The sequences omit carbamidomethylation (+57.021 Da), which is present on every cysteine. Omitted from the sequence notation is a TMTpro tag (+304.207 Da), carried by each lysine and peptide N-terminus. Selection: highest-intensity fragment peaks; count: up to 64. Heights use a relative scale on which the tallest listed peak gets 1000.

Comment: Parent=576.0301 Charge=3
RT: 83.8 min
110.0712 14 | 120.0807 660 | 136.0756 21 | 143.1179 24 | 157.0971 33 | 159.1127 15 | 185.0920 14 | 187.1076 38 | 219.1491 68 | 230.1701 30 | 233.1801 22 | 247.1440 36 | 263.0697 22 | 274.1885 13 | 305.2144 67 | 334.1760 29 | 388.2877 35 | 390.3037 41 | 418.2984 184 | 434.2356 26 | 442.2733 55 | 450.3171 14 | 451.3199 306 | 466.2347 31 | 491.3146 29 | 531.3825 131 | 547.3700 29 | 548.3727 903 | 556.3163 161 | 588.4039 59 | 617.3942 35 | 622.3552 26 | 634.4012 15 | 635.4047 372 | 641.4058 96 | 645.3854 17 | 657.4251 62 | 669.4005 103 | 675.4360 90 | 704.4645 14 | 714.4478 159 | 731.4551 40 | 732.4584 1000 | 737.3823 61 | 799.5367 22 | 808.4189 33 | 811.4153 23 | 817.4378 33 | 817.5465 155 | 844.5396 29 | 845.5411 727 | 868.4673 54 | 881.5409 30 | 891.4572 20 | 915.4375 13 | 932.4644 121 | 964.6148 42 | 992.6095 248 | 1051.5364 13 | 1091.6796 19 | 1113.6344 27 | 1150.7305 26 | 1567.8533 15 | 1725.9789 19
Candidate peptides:
1. IIGSGIFVSPK: 99%
Molecular formula: C69[13C]14H138N14[15N]4O20
Precursor mass error: -0.1 ppm
Backbone bonds with an ion: 10 of 10
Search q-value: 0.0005
Protein: Large neutral amino acids transporter small subunit 2 (Slc7a8, Q9WVR6)
Residues: 54-64
Measured neutral mass: 1725.068 Da
Fragment annotation:
110.0712 14 n/a | 120.0807 660 F immonium | 136.0756 21 n/a | 143.1179 24 n/a | 157.0971 33 internal SP-CO | 159.1127 15 internal VS-CO | 185.0920 14 internal SP | 187.1076 38 internal VS | 219.1491 68 internal FV-CO | 230.1701 30 n/a | 233.1801 22 n/a | 247.1440 36 internal FV | 263.0697 22 n/a | 274.1885 13 n/a | 305.2144 67 tag ion | 334.1760 29 internal FVS | 388.2877 35 n/a | 390.3037 41 a1 | 418.2984 184 b1 | 434.2356 26 n/a | 442.2733 55 n/a | 450.3171 14 n/a | 451.3199 306 y1 | 466.2347 31 n/a | 491.3146 29 n/a | 531.3825 131 b2 | 547.3700 29 n/a | 548.3727 903 y2 | 556.3163 161 n/a | 588.4039 59 b3 | 617.3942 35 y3-H2O | 622.3552 26 n/a | 634.4012 15 n/a | 635.4047 372 y3 | 641.4058 96 n/a | 645.3854 17 n/a | 657.4251 62 b4-H2O | 669.4005 103 n/a | 675.4360 90 b4 | 704.4645 14 a5 | 714.4478 159 b5-H2O | 731.4551 40 n/a | 732.4584 1000 b5 | 737.3823 61 n/a | 799.5367 22 n/a | 808.4189 33 n/a | 811.4153 23 n/a | 817.4378 33 n/a | 817.5465 155 a6 | 844.5396 29 n/a | 845.5411 727 b6 | 868.4673 54 n/a | 881.5409 30 y5 | 891.4572 20 n/a | 915.4375 13 n/a | 932.4644 121 n/a | 964.6148 42 a7 | 992.6095 248 b7 | 1051.5364 13 n/a | 1091.6796 19 b8 | 1113.6344 27 n/a | 1150.7305 26 n/a | 1567.8533 15 n/a | 1725.9789 19 n/a

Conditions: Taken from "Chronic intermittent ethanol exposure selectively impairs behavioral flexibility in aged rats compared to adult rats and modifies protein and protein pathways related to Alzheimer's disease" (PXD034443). Sample origin: Rattus norvegicus. Recorded for this sample: material: hippocampus; time: aged (70 weeks old at start); tmt mix: ethanol gavage and water gavage rats; fraction: 1. The proteins underwent trypsin digestion. Which instrument? Q Exactive HF.